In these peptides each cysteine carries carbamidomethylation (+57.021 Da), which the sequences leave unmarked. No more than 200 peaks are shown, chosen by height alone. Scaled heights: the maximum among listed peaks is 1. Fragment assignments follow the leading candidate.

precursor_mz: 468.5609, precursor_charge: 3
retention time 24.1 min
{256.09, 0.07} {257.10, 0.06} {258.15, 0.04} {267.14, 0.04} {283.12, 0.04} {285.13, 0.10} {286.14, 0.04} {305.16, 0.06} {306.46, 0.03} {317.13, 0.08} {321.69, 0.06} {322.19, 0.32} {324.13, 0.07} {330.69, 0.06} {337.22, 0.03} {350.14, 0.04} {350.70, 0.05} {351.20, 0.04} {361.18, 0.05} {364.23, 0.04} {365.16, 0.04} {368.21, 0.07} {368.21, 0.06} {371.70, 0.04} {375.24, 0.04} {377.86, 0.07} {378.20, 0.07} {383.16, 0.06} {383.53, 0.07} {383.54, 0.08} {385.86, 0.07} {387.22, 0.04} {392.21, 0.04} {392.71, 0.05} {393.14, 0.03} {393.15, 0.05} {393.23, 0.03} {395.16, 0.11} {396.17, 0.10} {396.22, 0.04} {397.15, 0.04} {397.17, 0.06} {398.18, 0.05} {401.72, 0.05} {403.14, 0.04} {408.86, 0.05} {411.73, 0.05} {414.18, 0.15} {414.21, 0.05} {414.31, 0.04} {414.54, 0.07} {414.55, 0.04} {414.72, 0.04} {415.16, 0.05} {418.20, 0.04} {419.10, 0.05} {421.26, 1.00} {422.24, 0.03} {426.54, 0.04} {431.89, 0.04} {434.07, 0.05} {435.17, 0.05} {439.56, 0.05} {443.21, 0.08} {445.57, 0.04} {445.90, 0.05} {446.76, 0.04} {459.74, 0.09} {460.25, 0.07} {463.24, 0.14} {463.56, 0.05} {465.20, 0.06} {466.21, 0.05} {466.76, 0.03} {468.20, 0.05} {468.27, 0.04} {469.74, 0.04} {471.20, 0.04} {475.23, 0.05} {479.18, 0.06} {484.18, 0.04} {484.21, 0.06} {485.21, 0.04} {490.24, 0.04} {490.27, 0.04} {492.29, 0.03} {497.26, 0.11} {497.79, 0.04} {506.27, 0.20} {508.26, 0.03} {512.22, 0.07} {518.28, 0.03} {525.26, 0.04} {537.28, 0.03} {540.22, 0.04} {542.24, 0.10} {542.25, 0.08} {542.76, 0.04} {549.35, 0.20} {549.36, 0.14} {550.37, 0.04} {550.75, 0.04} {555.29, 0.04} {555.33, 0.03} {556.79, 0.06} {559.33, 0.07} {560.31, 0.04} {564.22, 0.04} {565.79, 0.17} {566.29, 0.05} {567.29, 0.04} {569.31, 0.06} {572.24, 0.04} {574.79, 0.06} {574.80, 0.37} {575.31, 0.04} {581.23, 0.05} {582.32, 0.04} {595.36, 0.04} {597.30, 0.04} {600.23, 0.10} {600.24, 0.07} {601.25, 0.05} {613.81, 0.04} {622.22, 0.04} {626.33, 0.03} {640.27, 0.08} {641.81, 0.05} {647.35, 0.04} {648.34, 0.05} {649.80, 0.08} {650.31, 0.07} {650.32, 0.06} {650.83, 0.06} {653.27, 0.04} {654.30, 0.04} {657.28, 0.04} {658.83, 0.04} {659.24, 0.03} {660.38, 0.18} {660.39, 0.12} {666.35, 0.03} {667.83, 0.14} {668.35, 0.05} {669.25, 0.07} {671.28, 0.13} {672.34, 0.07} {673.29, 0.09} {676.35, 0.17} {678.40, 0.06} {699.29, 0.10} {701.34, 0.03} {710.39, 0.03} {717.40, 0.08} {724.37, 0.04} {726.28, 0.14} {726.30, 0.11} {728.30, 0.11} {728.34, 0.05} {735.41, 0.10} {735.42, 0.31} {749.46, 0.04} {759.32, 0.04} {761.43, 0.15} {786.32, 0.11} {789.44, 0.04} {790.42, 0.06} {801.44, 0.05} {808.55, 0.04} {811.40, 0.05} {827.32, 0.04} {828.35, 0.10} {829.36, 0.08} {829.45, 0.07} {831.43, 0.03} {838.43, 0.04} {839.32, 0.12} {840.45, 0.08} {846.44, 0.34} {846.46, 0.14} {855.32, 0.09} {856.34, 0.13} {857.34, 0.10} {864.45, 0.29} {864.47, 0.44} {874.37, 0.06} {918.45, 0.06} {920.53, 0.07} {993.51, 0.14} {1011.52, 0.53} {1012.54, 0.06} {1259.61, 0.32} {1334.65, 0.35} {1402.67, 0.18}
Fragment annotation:
mz,ion
322.19,y2
508.26,y4
728.34,y6
1011.52,y9
506.27,y9^2
393.14,b3
305.16,y2-NH3
490.24,y4-H2O
993.51,y9-H2O
497.26,y9-H2O^2
Putative peptide: NYDGLLGYGEFR
Posterior probability: 0.75
Runners-up: another sequence or form [0.25]

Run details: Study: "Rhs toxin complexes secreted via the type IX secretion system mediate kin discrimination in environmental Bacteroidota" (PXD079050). The origin of the sample is Chryseobacterium nematophagum. Conditions of this sample: material: culture supernatant (secreted proteins); time: overnight culture; extract: TCA precipitation. Proteins were cut into peptides with trypsin. Instrument for these spectra: timsTOF HT.